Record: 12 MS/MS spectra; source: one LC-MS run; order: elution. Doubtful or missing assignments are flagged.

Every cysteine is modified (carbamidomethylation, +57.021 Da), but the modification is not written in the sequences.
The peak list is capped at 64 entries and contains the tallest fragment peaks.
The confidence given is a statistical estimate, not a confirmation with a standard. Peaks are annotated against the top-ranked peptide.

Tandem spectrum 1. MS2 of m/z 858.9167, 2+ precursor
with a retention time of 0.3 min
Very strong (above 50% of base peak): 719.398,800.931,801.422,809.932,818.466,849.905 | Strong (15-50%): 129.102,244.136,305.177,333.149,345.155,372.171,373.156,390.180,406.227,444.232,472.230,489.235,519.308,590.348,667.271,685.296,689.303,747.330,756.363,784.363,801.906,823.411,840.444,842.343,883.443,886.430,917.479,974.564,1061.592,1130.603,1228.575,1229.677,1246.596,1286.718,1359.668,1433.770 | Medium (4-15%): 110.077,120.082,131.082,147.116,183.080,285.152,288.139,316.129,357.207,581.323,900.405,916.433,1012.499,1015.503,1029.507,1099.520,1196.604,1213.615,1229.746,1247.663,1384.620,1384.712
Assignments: 305.177 (y(3)), 406.227 (y(4)), 519.308 (y(5)), 590.348 (y(6)), 719.398 (y(7)), 818.466 (y(8)), 974.564 (y(10)), 1061.592 (y(11)), 1228.575 (y(12)), 390.180 (b(4)), 129.102 (y(1)-H2O), 801.422 (y(8)-NH3), 1130.603 (y(12)-H3PO4), 1229.677 (y(13)-H3PO4), 1286.718 (y(14)-H3PO4), 1433.770 (y(15)-H3PO4), 316.129 (b(3)-NH3), 372.171 (b(4)-H2O), 373.156 (b(4)-NH3), 1029.507 (b(11)-H3PO4), 1213.615 (b(13)-H3PO4), 809.932 (precursor-H3PO4²⁺), 849.905 (precursor-H2O²⁺), 120.082 (imm(F))
Rank 1: QGFGVS(ph)SGVVEAITSAK, probability 95%
PTMs: phosphorylation on S6
Precursor mass error: +3.3 ppm
Cleavages seen: 10 of 16

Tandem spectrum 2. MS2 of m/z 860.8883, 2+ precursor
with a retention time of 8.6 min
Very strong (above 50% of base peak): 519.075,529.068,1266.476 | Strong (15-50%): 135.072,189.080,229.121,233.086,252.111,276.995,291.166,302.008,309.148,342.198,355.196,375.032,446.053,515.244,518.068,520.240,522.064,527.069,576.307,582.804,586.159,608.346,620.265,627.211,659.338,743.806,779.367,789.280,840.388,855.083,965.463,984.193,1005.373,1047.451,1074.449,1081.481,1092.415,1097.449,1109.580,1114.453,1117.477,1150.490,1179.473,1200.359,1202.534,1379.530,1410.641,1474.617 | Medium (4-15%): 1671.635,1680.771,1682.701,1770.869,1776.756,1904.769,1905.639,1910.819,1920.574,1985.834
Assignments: 291.166 (y(3)), 576.307 (y(6)), 1092.415 (y(10)), 1179.473 (y(11)), 1266.476 (y(12)), 229.121 (b(2)), 342.198 (b(3)), 659.338 (y(7)-H3PO4), 1081.481 (y(11)-H3PO4)
Rank 1: VELLSSSM(ox)TT(ph)PTSSGK, probability 90%
PTMs: oxidation on M8 and phosphorylation on T10
Precursor mass error: -1.0 ppm
Cleavages seen: 7 of 15

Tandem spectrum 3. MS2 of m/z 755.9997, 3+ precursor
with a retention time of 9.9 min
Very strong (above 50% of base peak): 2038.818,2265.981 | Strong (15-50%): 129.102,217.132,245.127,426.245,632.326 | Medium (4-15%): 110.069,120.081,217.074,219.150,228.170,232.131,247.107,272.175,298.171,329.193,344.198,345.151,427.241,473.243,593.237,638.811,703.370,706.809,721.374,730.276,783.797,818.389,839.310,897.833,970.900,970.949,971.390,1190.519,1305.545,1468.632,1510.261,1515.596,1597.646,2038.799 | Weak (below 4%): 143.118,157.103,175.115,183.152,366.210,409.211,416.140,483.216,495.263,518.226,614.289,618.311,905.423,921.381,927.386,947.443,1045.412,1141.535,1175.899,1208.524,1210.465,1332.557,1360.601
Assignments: 329.193 (y(3)), 426.245 (y(4)), 593.237 (y(5)), 1045.412 (y(9)), 783.797 (y(13)²⁺), 971.390 (y(16)²⁺), 2038.818 (y(17)), 228.170 (b(2)), 495.263 (y(5)-H3PO4), 632.326 (y(6)-H3PO4), 703.370 (y(7)-H3PO4), 818.389 (y(8)-H3PO4), 947.443 (y(9)-H3PO4), 1190.519 (y(11)-H3PO4), 1305.545 (y(12)-H3PO4), 1597.646 (y(14)-H3PO4), 839.310 (y(14)-H2O²⁺), 2265.981 (precursor), 344.198 (int(PFV)), 473.243 (int(PFVE)), 110.069 (imm(H)), 120.081 (imm(F))
Rank 1: VKPFVEYDNEEDAHS(ph)PPGR, probability 99%
PTMs: phosphorylation on S15
Precursor mass error: +1.5 ppm
Cleavages seen: 7 of 18

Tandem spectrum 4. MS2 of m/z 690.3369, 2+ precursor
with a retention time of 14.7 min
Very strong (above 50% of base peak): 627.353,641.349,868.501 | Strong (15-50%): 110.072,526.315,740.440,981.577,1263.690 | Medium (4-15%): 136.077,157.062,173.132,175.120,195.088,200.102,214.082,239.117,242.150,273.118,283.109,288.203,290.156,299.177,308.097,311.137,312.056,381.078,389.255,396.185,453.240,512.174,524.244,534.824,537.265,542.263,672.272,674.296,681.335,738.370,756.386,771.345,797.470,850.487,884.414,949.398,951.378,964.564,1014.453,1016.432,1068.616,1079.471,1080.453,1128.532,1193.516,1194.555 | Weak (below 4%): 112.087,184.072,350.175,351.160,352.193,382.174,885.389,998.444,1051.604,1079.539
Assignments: 175.120 (y(1)), 288.203 (y(2)), 389.255 (y(3)), 526.315 (y(4)), 627.353 (y(5)), 740.440 (y(6)), 868.501 (y(7)), 981.577 (y(8)), 1068.616 (y(9)), 312.056 (b(3)), 512.174 (b(5)), 850.487 (y(7)-H2O), 964.564 (y(8)-NH3), 1051.604 (y(9)-NH3), 214.082 (b(3)-H3PO4), 381.078 (b(4)-H2O), 542.263 (b(6)-H3PO4), 756.386 (b(8)-H3PO4), 641.349 (precursor-H3PO4²⁺), 681.335 (precursor-H2O²⁺), 242.150 (int(LQ)), 110.072 (imm(H)), 112.087 (imm(R-NH3))
Rank 1: SGS(ph)SLQLTHTLR, probability 50% or S(ph)GSSLQLTHTLR, probability 50%
The peaks do not settle the modification site.

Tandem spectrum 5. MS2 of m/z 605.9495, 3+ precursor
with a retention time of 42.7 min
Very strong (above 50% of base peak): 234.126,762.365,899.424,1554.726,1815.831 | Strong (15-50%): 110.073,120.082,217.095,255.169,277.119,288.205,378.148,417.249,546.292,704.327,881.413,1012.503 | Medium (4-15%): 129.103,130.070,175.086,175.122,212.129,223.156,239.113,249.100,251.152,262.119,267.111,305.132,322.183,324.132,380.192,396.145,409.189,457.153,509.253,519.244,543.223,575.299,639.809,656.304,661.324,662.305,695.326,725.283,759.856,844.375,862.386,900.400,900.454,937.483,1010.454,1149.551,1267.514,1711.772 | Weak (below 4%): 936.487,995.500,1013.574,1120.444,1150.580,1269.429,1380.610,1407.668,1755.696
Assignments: 175.122 (y(1)), 288.205 (y(2)), 417.249 (y(3)), 546.292 (y(4)), 661.324 (y(5)), 762.365 (y(6)), 899.424 (y(7)), 1012.503 (y(8)), 639.809 (y(10)²⁺), 1407.668 (y(11)), 704.327 (y(11)²⁺), 1554.726 (y(12)), 262.119 (b(2)), 409.189 (b(3)), 881.413 (y(7)-H2O), 695.326 (y(11)-H2O²⁺), 900.400 (b(7)-NH3), 234.126 (a(2)), 1815.831 (precursor), 223.156 (int(HL-CO)), 239.113 (int(HT)), 249.100 (int(EH-H2O)), 251.152 (int(HL)), 267.111 (int(EH)), 277.119 (int(FE)), 380.192 (int(EHL)), 543.223 (int(FEEH)), 110.073 (imm(H)), 120.082 (imm(F))
Rank 1: NFFEEHLHTDEEIR, probability 99%
PTMs: none
Precursor mass error: +2.4 ppm
Cleavages seen: 11 of 13

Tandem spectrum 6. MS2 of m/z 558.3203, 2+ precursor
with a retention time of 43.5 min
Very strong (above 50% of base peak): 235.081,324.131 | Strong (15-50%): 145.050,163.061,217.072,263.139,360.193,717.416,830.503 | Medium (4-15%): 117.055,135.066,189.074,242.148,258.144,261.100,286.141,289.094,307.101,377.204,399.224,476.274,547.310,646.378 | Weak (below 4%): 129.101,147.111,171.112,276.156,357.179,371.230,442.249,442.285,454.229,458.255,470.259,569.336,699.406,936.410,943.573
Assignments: 147.111 (y(1)), 276.156 (y(2)), 377.204 (y(3)), 476.274 (y(4)), 547.310 (y(5)), 646.378 (y(6)), 717.416 (y(7)), 830.503 (y(8)), 943.573 (y(9)), 286.141 (b(3)), 399.224 (b(4)), 470.259 (b(5)), 569.336 (b(6)), 129.101 (y(1)-H2O), 458.255 (y(4)-H2O), 699.406 (y(7)-H2O), 258.144 (a(3)), 371.230 (a(4)), 242.148 (int(AVA))
Rank 1: GDILAVAVTEK, probability 99%
PTMs: none
Precursor mass error: +2.4 ppm
Cleavages seen: 9 of 10

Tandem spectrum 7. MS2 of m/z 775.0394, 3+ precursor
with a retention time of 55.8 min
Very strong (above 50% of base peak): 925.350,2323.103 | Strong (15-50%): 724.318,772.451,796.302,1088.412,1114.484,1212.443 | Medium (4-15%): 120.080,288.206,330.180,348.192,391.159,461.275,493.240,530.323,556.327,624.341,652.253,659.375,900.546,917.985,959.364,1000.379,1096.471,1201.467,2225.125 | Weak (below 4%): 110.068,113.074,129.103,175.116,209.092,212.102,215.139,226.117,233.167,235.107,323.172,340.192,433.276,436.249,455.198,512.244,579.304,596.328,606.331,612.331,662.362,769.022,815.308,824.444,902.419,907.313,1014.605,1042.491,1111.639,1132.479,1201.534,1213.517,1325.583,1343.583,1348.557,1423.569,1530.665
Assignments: 175.116 (y(1)), 288.206 (y(2)), 530.323 (y(4)), 659.375 (y(5)), 772.451 (y(6)), 900.546 (y(7)), 1014.605 (y(8)), 1111.639 (y(9)), 556.327 (y(9)²⁺), 662.362 (y(11)²⁺), 917.985 (y(15)²⁺), 1000.379 (b(8)), 1212.443 (b(10)), 1423.569 (b(12)), 391.159 (b(4)-H3PO4), 1114.484 (b(10)-H3PO4), 1325.583 (b(12)-H3PO4), 769.022 (precursor-H2O³⁺), 2323.103 (precursor), 512.244 (int(PREE)), 724.318 (int(PREEPD))
Rank 1: GSYT(ph)PREEPDPNKLEIELR, probability 70% or GS(ph)YTPREEPDPNKLEIELR, probability 25%
The peaks do not settle the modification site.

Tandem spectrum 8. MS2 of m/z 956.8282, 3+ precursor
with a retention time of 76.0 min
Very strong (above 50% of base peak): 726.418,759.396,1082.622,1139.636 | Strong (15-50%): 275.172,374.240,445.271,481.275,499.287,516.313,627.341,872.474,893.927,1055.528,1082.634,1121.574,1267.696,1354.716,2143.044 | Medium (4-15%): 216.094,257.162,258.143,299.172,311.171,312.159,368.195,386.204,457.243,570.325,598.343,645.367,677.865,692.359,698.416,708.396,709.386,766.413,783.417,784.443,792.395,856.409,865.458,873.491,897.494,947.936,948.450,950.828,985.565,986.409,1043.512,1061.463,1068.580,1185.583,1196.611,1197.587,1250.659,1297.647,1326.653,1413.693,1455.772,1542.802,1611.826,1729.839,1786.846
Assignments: 275.172 (y(2)), 374.240 (y(3)), 445.271 (y(4)), 516.313 (y(5)), 645.367 (y(6)), 759.396 (y(7)), 872.474 (y(8)), 985.565 (y(9)), 1082.622 (y(10)), 1139.636 (y(11)), 570.325 (y(11)²⁺), 1267.696 (y(12)), 1354.716 (y(13)), 677.865 (y(13)²⁺), 1455.772 (y(14)), 1542.802 (y(15)), 299.172 (b(3)), 386.204 (b(4)), 499.287 (b(5)), 627.341 (b(6)), 726.418 (b(7)), 897.494 (b(9)), 1196.611 (b(12)), 257.162 (y(2)-H2O), 258.143 (y(2)-NH3), 1250.659 (y(12)-NH3), 368.195 (b(4)-H2O), 481.275 (b(5)-H2O), 708.396 (b(7)-H2O), 709.386 (b(7)-NH3), 766.413 (b(8)-NH3), 698.416 (a(7)), 950.828 (precursor-NH3³⁺), 457.243 (int(QSLQ))
Rank 1: AVQSLQVGNGLEESTSQGPLINEAAVQK selected as M+1, probability 90%
PTMs: none
Cleavages seen: 21 of 27

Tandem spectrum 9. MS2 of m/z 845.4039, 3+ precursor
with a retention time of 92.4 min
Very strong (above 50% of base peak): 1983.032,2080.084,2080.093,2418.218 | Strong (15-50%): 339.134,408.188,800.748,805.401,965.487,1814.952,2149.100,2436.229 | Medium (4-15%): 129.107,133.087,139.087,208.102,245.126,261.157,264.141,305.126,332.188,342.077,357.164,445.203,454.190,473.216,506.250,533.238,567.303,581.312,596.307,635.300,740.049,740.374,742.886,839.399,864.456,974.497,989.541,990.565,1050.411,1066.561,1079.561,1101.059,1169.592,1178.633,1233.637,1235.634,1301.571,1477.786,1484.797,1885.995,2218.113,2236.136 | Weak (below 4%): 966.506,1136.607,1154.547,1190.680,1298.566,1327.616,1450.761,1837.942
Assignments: 261.157 (y(2)), 332.188 (y(3)), 506.250 (y(5)), 635.300 (y(6)), 805.401 (y(8)), 989.541 (y(10)), 1136.607 (y(11)), 1233.637 (y(12)), 1484.797 (y(15)), 742.886 (y(15)²⁺), 864.456 (y(17)²⁺), 1814.952 (y(18)), 1885.995 (y(19)), 1983.032 (y(20)), 2080.084 (y(21)), 1050.411 (b(10)), 1301.571 (b(13)), 2149.100 (y(22)-H3PO4), 2236.136 (y(23)-H3PO4), 454.190 (b(5)-H3PO4), 839.399 (precursor-H2O³⁺), 245.126 (int(PF))
Rank 1: (ac)-ASSS(ph)PPASSRPPGPFALGLESSANK, probability 80% or (ac)-ASS(ph)SPPASSRPPGPFALGLESSANK, probability 10% or (ac)-AS(ph)SSPPASSRPPGPFALGLESSANK, probability 10%
The peaks do not settle the modification site.

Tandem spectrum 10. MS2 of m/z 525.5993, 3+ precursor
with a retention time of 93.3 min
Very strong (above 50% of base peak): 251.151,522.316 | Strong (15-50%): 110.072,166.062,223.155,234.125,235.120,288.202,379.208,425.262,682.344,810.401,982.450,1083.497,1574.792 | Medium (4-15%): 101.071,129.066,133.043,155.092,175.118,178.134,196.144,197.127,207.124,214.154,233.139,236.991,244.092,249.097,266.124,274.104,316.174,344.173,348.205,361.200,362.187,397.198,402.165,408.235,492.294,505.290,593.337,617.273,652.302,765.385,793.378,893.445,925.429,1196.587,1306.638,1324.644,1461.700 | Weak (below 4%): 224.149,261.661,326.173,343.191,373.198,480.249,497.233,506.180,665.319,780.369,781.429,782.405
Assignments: 175.118 (y(1)), 288.202 (y(2)), 425.262 (y(3)), 522.316 (y(4)), 261.661 (y(4)²⁺), 682.344 (y(5)), 810.401 (y(6)), 925.429 (y(7)), 982.450 (y(8)), 1083.497 (y(9)), 1196.587 (y(10)), 1324.644 (y(11)), 1461.700 (y(12)), 251.151 (b(2)), 379.208 (b(3)), 492.294 (b(4)), 593.337 (b(5)), 765.385 (b(7)), 893.445 (b(8)), 408.235 (y(3)-NH3), 505.290 (y(4)-NH3), 665.319 (y(5)-NH3), 793.378 (y(6)-NH3), 1306.638 (y(11)-H2O), 233.139 (b(2)-H2O), 361.200 (b(3)-H2O), 223.155 (a(2)), 1574.792 (precursor), 207.124 (int(PH-CO)), 235.120 (int(PH)), 244.092 (int(DQ)), 266.124 (int(HQ)), 274.104 (int(TGD)), 348.205 (int(PHL)), 101.071 (imm(Q)), 110.072 (imm(H)), 133.043 (imm(C(cam)))
Rank 1: LHQITGDQCPHLR, probability 99%
PTMs: only the fixed ones
Precursor mass error: -1.4 ppm
Cleavages seen: 12 of 12

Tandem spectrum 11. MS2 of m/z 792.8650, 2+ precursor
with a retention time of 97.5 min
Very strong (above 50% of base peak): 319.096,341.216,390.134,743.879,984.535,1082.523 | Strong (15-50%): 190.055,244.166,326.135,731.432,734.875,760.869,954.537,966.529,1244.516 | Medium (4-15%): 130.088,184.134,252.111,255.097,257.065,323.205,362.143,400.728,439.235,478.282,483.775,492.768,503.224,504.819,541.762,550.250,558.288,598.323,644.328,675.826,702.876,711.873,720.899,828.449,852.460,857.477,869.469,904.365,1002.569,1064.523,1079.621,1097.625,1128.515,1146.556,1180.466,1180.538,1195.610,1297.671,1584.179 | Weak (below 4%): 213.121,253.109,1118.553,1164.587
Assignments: 244.166 (y(2)), 341.216 (y(3)), 478.282 (y(4)), 731.432 (y(6)), 1082.523 (y(9)), 541.762 (y(9)²⁺), 1195.610 (y(10)), 190.055 (b(1)), 319.096 (b(2)), 390.134 (b(3)), 503.224 (b(4)), 1244.516 (b(10)), 130.088 (y(1)-NH3), 400.728 (y(7)-H3PO4²⁺), 984.535 (y(9)-H3PO4), 1064.523 (y(9)-H2O), 492.768 (y(9)-H3PO4²⁺), 1097.625 (y(10)-H3PO4), 255.097 (b(2)-CH4SO), 326.135 (b(3)-CH4SO), 1146.556 (b(10)-H3PO4), 362.143 (a(3)), 743.879 (precursor-H3PO4²⁺), 760.869 (precursor-CH4SO²⁺)
Rank 1: (ac)-M(ox)EALPSS(ph)PRHPPK, probability 98%
PTMs: acetylation on the N-terminus, oxidation on M1 and phosphorylation on S7
Precursor mass error: -0.8 ppm
Cleavages seen: 8 of 12

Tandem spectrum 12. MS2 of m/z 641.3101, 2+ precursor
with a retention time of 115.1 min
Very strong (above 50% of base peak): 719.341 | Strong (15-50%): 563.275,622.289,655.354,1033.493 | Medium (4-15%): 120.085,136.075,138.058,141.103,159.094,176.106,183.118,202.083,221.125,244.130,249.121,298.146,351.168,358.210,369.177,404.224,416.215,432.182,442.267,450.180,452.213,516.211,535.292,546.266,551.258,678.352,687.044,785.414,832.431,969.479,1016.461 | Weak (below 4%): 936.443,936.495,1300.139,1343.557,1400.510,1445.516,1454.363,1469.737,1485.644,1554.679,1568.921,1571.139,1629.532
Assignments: 351.168 (y(3)), 551.258 (y(5)), 622.289 (y(6)), 719.341 (y(7)), 832.431 (y(8)), 1033.493 (y(10)), 249.121 (b(2)), 563.275 (b(5)), 358.210 (y(4)-CH4SO), 1016.461 (y(10)-NH3), 432.182 (b(4)-H2O), 546.266 (b(5)-NH3), 221.125 (a(2)), 202.083 (int(SN)), 369.177 (int(PAEA)), 416.215 (int(TSNL)), 516.211 (int(PAEAM(ox)))
Rank 1: FTSNLPAEAM(ox)GK, probability 99%
PTMs: oxidation on M10
Precursor mass error: -1.1 ppm
Cleavages seen: 6 of 11

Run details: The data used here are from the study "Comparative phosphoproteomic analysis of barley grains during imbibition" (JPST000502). The sample: organism: Hordeum vulgare; strain: Golden Promise; material: embryo; extract: phosphopeptide enrichment (HAMMOC, titania). Enzymatic digestion was performed using trypsin. The data come from TripleTOF 5600.